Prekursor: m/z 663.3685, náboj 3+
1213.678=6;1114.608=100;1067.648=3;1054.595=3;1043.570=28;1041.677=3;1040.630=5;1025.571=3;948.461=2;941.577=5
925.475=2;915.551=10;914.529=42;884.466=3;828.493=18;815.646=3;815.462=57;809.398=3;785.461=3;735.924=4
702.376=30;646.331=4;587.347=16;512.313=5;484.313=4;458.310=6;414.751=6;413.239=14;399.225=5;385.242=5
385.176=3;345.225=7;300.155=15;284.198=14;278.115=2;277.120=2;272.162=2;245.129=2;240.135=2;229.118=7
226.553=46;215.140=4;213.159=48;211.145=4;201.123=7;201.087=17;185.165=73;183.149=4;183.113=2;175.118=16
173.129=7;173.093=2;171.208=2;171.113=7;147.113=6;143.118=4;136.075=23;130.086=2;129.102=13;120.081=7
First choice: IGTM(+15.99)VGELMVLPLKDLSR
Certainty: good
Also possible: none close
Modifications: oxidation on M4
Elemental formula: C87H154N22O26S2
Error: -0.5 ppm
Intensity explained: 11%
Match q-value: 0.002
Measured neutral mass: 1987.084 Da
Stretches of unproven order: I1-G2, G6-M9, P12-S17
Assigned peaks: a2 143.12; b2 171.11; y1 175.12; y2-NH3 245.13; b3 272.16; y7 2+ 414.75; y9-NH3 2+ 512.31; y13 2+ 735.92; y14 2+ 785.46; y7 828.49; y8 941.58; b9 948.46; y9 1040.63
Likely interfering peptide: LVAEVIDELGIR (2+, m/z 663.88): b2 213.16; b3 284.20; y3 345.23; b4 413.24; y4 458.31; y5 587.35; y6 702.38; y7 815.46; y8 914.53; y9 1043.57; y10 1114.61; y11 1213.68

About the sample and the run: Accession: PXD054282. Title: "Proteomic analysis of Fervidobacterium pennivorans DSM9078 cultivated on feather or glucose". The sample is from Fervidobacterium pennivorans DSM 9078. Digestion of the proteins employed trypsin. Measurements were performed with Orbitrap Exploris 480 as the instrument.